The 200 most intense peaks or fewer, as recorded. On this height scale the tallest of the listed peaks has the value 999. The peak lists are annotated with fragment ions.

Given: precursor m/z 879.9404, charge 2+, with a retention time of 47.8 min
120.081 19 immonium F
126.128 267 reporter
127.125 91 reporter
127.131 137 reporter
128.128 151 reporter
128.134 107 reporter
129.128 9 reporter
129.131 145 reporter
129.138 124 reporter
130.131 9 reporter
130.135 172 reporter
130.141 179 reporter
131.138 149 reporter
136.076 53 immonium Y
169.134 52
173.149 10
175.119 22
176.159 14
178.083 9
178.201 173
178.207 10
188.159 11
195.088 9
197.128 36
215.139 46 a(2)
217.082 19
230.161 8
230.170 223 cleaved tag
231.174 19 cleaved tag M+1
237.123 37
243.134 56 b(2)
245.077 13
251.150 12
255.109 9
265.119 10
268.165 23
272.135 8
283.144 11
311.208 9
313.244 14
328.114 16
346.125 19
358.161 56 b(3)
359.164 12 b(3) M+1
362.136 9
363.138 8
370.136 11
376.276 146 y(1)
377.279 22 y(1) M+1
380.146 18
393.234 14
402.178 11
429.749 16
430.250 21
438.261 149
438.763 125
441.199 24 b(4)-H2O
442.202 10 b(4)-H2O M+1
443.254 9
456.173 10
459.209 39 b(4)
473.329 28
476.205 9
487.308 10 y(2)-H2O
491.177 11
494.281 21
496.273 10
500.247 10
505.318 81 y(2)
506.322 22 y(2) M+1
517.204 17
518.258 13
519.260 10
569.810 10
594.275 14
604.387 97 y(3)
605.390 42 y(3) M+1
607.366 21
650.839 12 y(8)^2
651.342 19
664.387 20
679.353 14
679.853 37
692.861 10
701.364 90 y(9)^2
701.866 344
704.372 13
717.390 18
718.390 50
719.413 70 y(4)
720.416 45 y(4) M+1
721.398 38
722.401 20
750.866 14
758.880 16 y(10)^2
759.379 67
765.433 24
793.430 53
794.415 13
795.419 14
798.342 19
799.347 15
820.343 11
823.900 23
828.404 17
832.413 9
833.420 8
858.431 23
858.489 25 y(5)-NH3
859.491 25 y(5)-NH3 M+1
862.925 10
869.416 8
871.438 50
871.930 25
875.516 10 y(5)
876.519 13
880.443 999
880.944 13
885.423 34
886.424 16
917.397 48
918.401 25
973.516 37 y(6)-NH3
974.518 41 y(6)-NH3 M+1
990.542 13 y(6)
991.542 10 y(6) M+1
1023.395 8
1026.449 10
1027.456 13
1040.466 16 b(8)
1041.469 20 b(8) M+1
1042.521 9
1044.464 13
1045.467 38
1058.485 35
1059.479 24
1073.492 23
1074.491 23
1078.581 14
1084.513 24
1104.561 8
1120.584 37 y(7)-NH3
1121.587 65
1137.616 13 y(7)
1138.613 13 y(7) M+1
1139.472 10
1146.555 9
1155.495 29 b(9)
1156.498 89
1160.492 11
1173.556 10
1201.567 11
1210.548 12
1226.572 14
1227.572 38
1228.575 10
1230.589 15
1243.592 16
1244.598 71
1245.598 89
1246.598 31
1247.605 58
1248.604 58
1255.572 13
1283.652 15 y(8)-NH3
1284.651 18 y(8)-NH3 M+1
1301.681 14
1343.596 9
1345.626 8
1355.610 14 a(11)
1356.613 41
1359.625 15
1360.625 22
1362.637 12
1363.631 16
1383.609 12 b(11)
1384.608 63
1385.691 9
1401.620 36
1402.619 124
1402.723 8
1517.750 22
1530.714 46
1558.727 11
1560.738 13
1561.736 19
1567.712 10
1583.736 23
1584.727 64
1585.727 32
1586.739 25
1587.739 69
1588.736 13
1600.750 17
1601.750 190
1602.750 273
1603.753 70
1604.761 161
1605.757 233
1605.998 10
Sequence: LEDTYFDRDVEK[+229.1629] (very strong, 99%)
Elemental formula: C75[13C]4H120N17[15N]O27
Monoisotopic mass: 1757.8675 Da
Mass error: -0.7 ppm
Protein: Hydroxymethylglutaryl-CoA synthase, cytoplasmic (Hmgcs1, Q8JZK9)
Protein positions: 306-317
Observed mass: 1757.866 Da

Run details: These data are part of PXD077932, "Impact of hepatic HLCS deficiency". Taxonomy: Mus musculus. Conditions of this sample: run type: fraction series; material: liver; genotype: Hlcs floxed; time: 24 h fasted; tmt mix: eGFP-injected control and iCre-injected Hlcs liver knockout; fraction: 5. Digested with trypsin. Acquisition: HCD on Orbitrap Fusion Lumos.